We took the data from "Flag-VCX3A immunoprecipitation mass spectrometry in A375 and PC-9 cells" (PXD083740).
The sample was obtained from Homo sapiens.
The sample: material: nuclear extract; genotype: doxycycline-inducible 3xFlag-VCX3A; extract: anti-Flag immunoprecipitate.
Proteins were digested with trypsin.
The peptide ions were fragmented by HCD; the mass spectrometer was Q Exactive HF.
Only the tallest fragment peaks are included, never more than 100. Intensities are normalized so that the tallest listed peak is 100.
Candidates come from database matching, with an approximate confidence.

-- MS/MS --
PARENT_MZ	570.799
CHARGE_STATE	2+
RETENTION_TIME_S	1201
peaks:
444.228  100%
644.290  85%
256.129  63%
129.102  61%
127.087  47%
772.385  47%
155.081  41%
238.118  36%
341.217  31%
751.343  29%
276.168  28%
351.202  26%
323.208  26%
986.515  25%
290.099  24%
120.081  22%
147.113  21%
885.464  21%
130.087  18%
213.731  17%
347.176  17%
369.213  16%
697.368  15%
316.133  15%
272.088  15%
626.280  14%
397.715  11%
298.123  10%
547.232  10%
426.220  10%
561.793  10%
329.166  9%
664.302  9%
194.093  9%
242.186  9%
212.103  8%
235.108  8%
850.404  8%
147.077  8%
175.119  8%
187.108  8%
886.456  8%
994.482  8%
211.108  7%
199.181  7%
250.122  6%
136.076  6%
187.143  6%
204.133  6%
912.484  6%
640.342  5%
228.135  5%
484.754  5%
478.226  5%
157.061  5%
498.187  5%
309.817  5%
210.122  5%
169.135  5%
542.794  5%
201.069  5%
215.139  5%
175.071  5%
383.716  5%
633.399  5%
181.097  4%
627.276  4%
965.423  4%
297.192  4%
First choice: GPTIKPCPPCK [99%]
PTMs: none
Elemental formula: C50H85N13O13S2
Calculated mass: 1139.5831 Da
Matched intensity: 68%
Cleavages seen: 9 of 10
Residues the ladder does not order: G1-P2
Annotation: a2 127.087 | y1-18 129.102 | y1-17 130.087 | y1 147.113 | b2 155.081 | TI-28 internal 187.143 | PC internal 201.069 | TI internal 215.139 | a3 228.135 | b3-18 238.118 | IK internal 242.186 | y2 250.122 | b3 256.129 | PCP internal 298.123 | y3-18 329.166 | a4 341.217 | y3 347.176 | b4-18 351.202 | b4 369.213 | b8^2 397.715 | y4-18 426.220 | y4 444.228 | y9-18^2 484.754 | PCPPC internal 498.187 | y5 547.232 | p-18^2 561.793 | y6 644.290 | b7 697.368 | y7 772.385 | y8 885.464 | y9 986.515 | b10 994.482